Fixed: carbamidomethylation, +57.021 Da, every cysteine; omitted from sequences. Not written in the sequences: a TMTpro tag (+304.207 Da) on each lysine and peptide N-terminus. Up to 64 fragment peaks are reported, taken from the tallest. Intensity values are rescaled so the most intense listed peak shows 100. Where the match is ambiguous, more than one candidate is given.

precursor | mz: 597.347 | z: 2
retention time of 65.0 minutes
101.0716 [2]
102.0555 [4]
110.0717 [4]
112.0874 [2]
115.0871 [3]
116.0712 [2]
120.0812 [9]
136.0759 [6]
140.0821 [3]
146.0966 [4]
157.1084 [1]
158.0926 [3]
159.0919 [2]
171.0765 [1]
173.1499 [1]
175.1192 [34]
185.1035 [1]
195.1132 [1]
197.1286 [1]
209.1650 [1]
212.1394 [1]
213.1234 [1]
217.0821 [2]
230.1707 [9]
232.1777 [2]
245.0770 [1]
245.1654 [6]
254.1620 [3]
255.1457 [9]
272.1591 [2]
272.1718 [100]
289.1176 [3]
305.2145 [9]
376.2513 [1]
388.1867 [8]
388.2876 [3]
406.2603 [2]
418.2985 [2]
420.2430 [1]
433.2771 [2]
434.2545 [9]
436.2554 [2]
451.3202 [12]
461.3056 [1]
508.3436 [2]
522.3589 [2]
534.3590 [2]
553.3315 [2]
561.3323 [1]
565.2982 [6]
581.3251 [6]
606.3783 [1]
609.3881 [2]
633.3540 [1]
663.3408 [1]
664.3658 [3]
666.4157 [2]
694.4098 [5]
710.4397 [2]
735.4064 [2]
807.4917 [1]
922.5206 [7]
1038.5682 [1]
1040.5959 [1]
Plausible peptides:
#1 EFLLDPR (0.95)
Chemical formula: C49[13C]7H89N11[15N]2O15
Theoretical neutral mass: 1192.6777 Da
Matched intensity: 63%
Fragment matches:
101.0716 [2] = ?
102.0555 [4] = Imm-E
110.0717 [4] = ?
112.0874 [2] = Imm-R-NH3
115.0871 [3] = ?
116.0712 [2] = ?
120.0812 [9] = Imm-F
136.0759 [6] = ?
140.0821 [3] = ?
146.0966 [4] = ?
157.1084 [1] = y1-H2O+
158.0926 [3] = y1-NH3+
159.0919 [2] = ?
171.0765 [1] = ?
173.1499 [1] = ?
175.1192 [34] = y1+
185.1035 [1] = ?
195.1132 [1] = ?
197.1286 [1] = ?
209.1650 [1] = ?
212.1394 [1] = ?
213.1234 [1] = ?
217.0821 [2] = ?
230.1707 [9] = ?
232.1777 [2] = ?
245.0770 [1] = ?
245.1654 [6] = ?
254.1620 [3] = y2-H2O+
255.1457 [9] = y2-NH3+
272.1591 [2] = ?
272.1718 [100] = y2+
289.1176 [3] = ?
305.2145 [9] = intact tag
376.2513 [1] = ?
388.1867 [8] = ?
388.2876 [3] = ?
406.2603 [2] = a1+
418.2985 [2] = ?
420.2430 [1] = ?
433.2771 [2] = ?
434.2545 [9] = b1+
436.2554 [2] = ?
451.3202 [12] = ?
461.3056 [1] = ?
508.3436 [2] = ?
522.3589 [2] = ?
534.3590 [2] = ?
553.3315 [2] = a2+
561.3323 [1] = ?
565.2982 [6] = ?
581.3251 [6] = b2+
606.3783 [1] = ?
609.3881 [2] = ?
633.3540 [1] = ?
663.3408 [1] = ?
664.3658 [3] = ?
666.4157 [2] = a3+
694.4098 [5] = b3+
710.4397 [2] = ?
735.4064 [2] = ?
807.4917 [1] = b4+
922.5206 [7] = b5+
1038.5682 [1] = ?
1040.5959 [1] = ?

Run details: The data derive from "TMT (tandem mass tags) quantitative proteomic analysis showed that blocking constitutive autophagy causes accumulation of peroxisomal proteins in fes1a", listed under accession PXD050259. Biological source: Arabidopsis thaliana. Sample conditions: material: seedlings; medium: MS solid medium. Digest: trypsin. Instrument and fragmentation method: Q Exactive HF, HCD.